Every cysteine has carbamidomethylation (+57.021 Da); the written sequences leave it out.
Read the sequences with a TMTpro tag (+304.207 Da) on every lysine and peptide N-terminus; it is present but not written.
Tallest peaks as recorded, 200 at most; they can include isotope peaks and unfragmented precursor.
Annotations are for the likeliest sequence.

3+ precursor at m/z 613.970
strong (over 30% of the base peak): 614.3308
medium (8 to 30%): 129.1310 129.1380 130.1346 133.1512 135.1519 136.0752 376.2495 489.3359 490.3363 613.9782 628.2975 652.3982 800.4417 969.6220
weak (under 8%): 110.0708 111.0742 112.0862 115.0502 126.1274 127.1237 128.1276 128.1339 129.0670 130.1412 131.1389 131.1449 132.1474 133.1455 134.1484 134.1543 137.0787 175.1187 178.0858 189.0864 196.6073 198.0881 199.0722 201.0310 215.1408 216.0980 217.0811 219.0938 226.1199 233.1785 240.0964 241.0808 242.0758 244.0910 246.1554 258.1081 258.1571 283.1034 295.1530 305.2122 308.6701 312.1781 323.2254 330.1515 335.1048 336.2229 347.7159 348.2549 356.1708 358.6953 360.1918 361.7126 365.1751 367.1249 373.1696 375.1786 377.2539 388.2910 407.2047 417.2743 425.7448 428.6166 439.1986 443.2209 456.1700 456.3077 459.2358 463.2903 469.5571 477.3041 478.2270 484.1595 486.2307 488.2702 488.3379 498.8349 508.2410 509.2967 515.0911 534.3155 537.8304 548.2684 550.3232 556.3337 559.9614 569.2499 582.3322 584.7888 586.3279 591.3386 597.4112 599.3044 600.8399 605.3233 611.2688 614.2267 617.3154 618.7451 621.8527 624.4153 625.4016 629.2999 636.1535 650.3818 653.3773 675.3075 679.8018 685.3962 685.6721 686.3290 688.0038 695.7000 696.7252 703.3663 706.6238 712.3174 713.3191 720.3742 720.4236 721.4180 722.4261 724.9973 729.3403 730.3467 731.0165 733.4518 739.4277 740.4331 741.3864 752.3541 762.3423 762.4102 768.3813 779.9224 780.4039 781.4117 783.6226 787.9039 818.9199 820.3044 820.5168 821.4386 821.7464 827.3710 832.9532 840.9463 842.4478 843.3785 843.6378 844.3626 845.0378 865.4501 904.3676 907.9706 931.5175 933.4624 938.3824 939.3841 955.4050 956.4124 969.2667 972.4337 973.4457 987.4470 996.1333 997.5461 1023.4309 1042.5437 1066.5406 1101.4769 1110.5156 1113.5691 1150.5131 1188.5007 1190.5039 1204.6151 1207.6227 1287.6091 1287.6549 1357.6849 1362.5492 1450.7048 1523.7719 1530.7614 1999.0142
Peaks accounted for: 110.0708 [immonium H]; 112.0862 [immonium R-NH3]; 126.1274 [reporter]; 127.1237 [reporter]; 128.1276 [reporter]; 128.1339 [reporter]; 129.1310 [reporter]; 129.1380 [reporter]; 130.1346 [reporter]; 130.1412 [reporter]; 131.1389 [reporter]; 131.1449 [reporter]; 132.1474 [reporter]; 133.1455 [reporter]; 133.1512 [reporter]; 134.1484 [reporter]; 134.1543 [reporter]; 135.1519 [reporter]; 136.0752 [immonium Y]; 137.0787 [immonium Y isotope]; 175.1187 [y1]; 189.0864 [int SE-CO]; 199.0722 [int SE-H2O]; 216.0980 [int QD-CO]; 217.0811 [int SE]; 240.0964 [int EQ-H2O]; 244.0910 [int QD]; 258.1081 [int EQ]; 295.1530 [y2-NH3]; 305.2122 [intact tag]; 312.1781 [y2]; 348.2549 [a1]; 356.1708 [y6-H2O²⁺]; 365.1751 [y6²⁺]; 376.2495 [b1]; 377.2539 [b1 isotope]; 443.2209 [y3]; 489.3359 [b2]; 490.3363 [b2 isotope]; 611.2688 [y5-NH3]; 624.4153 [a3]; 628.2975 [y5]; 629.2999 [y5 isotope]; 652.3982 [b3]; 712.3174 [y6-NH3]; 721.4180 [b4-H2O]; 722.4261 [b4-H2O isotope]; 729.3403 [y6]; 739.4277 [b4]; 740.4331 [b4 isotope]; 844.3626 [y7]; 955.4050 [y8-NH3]; 956.4124 [y8-NH3 isotope]; 972.4337 [y8]; 973.4457 [y8 isotope]; 1101.4769 [y9]; 1188.5007 [y10]
Shortlist:
  AIYSEQDTGQMHR [high, 99%]
PTMs: only the fixed ones
Elemental formula: C71[13C]7H123N21[15N]2O26S
Calculated monoisotopic mass: 1838.8906 Da
Matched intensity: 44%
Source protein: Pyruvate carboxylase, mitochondrial (PC, P11498)
Organism: Homo sapiens
Termini: one end was not made by the enzyme
Order taken from the database: G9-Q10

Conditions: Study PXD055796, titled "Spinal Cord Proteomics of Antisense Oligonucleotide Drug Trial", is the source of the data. Taxonomy: Homo sapiens. Experimental condition: run type: fraction series; material: spinal cord tissue; extract: high-pH reversed-phase peptide fraction; fraction: 55. Proteins were digested with trypsin. Acquisition: HCD on Orbitrap Astral.